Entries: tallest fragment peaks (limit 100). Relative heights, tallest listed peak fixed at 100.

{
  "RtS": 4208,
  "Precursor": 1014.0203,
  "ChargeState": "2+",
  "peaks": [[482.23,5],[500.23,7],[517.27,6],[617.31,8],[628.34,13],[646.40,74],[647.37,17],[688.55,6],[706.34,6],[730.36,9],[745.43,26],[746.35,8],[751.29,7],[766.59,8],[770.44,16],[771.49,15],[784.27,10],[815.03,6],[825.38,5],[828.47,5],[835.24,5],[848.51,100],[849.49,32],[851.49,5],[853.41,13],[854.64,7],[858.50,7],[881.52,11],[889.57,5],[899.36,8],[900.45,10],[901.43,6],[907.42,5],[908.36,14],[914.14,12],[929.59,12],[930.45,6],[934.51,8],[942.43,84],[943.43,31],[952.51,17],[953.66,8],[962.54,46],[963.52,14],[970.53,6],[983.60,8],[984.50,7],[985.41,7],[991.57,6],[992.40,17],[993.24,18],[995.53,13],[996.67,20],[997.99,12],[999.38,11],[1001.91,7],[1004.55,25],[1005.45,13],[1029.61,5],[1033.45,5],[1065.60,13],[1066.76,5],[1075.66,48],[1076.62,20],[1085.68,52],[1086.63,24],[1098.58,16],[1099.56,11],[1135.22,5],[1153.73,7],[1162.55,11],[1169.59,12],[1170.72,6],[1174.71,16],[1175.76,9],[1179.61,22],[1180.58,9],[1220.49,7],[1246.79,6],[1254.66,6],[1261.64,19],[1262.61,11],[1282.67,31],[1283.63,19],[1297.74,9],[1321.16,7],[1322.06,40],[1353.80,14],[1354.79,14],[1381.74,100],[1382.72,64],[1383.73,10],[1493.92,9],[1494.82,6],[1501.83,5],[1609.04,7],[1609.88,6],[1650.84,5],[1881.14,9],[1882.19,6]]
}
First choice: VGYVDGDFVLNPSFSALAR
P(correct): 99%
PTMs: none
Precursor mass error: +5.0 ppm
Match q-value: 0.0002
Observed mass: 2026.026 Da
Order not fixed by the main ion series: V1-D5, G6-D7, P12-R19
Peak identities: 848.51 (y8) | 962.54 (y9) | 1075.66 (y10) | 1174.71 (y11) | 1493.92 (y14) | 706.34 (b7) | 853.41 (b8) | 952.51 (b9) | 1065.60 (b10) | 1179.61 (b11) | 500.23 (y5-NH3) | 646.40 (y6-H2O) | 934.51 (b9-H2O) | 1162.55 (b11-NH3) | 1650.84 (b16-H2O) | 825.38 (a8) | 849.49 (y8 isotope) | 953.66 (b9 isotope) | 963.52 (y9 isotope) | 1066.76 (b10 isotope) | 1076.62 (y10 isotope) | 1175.76 (y11 isotope) | 1180.58 (b11 isotope) | 1494.82 (y14 isotope)

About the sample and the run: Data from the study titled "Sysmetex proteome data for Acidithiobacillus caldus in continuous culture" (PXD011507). Sample species: Acidithiobacillus caldus. Experimental condition: strain: DSM 8584; genome: GCF_000175575.2; setting: axenic continuous culture, 38 °C; medium: Mackintosh basal salt medium with 5 mM potassium tetrathionate, pH 2.0. Proteins were proteolysed with trypsin. The mass spectrometer used was LTQ Orbitrap Elite, with CID as the fragmentation method. Low-resolution MS/MS; allow 0.5 m/z on fragment masses.